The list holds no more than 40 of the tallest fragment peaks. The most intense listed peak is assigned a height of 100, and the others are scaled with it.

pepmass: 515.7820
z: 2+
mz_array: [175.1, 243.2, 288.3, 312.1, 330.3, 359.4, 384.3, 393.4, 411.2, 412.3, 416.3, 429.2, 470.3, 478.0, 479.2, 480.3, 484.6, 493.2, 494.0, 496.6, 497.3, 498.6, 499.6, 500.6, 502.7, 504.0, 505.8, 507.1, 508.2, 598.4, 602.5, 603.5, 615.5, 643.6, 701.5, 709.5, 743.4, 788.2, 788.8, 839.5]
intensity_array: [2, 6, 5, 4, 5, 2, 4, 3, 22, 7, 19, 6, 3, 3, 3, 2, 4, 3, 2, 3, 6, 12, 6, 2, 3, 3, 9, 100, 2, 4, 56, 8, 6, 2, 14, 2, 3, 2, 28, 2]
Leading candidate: [Carbamidomethyl]-ANSVWGALR (moderate, 65%)
Neutral mass: 1029.549 Da
Fragment annotation: 507.1 (p-18^2), 602.5 (y5), 411.2 (b4-18), 416.3 (y4), 701.5 (y6), 603.5 (y5 M+1), 243.2 (b2), 615.5 (b5), 429.2 (b4), 288.3 (y2), 330.3 (b3), 598.4 (b5-17), 743.4 (b7), 839.5 (b8-17), 175.1 (y1), 359.4 (y3)

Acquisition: The sample was taken from Mus musculus. Sample details: run type: fraction series; material: bone marrow-derived macrophage conditioned medium; medium: serum-free medium; time: 24 hours culture; extract: SDS-PAGE gel slices, in-gel trypsin digest. Enzymatic digestion was performed using trypsin. Acquisition was done on LTQ Orbitrap. Fragment tolerance: 0.5 m/z.